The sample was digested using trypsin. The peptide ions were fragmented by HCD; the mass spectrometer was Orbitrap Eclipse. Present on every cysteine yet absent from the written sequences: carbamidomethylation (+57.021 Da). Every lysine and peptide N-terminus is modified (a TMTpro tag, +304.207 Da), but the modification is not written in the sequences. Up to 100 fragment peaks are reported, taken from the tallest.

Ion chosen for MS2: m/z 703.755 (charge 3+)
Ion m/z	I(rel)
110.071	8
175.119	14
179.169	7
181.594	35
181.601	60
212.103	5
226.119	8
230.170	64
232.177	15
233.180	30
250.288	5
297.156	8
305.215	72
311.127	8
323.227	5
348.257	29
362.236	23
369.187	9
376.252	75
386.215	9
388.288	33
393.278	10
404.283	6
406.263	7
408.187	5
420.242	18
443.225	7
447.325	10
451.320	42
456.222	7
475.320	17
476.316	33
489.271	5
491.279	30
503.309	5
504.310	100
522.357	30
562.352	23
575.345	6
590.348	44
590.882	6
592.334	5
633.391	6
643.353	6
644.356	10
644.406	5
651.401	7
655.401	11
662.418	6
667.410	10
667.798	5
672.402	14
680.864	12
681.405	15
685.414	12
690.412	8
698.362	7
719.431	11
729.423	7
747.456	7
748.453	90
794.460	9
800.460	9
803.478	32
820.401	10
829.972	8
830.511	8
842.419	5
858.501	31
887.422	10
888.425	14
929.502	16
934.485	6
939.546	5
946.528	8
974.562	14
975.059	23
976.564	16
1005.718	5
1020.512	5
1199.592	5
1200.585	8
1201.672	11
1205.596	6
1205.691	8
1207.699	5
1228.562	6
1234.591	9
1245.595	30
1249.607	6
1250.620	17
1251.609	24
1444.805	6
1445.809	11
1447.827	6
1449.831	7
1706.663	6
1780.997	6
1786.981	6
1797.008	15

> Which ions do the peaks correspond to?
| m/z | ion |
|---|---|
| 451.320 | y1+ +K |
| 522.357 | y2+ +A |
| 651.401 | y3+ +E |
| 748.453 | y4+ +P |
| 590.882 | y5++ +K |
| 655.401 | y6++ +E |
| 719.431 | y8++ +GA |
| 803.478 | y10++ +PA |
| 376.252 | b1+ +A |
| 504.310 | b2+ +Q |
| 672.402 | b4+ +PA |
| 729.423 | b5+ +G |
| 800.460 | b6+ +A |
| 929.502 | b7+ +E |
| 681.405 | b8++ +K |
| 794.460 | b10++ +PE |
| 829.972 | b11++ +A |
| 633.391 | y3-H2O+ |
| 858.501 | y11-H2O++ |
| 348.257 | a1+ |
| 476.316 | a2+ |
| 644.406 | a4+ |
| 226.119 | internal PAG |
| 297.156 | internal QPA |
| 690.412 | internal GAEK |
| 305.215 | cleaved tag |

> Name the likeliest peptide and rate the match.
#1 AQPAGAEKPEAK (confidence 99%)

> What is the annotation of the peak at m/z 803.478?
The annotation at m/z 803.478 is y10++, which stands for the last 10 residues (PAGAEKPEAK), charge 2+.

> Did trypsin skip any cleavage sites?
Zero.

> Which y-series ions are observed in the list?
y1, y2, y3, y4, y5, y6, y8 and y10.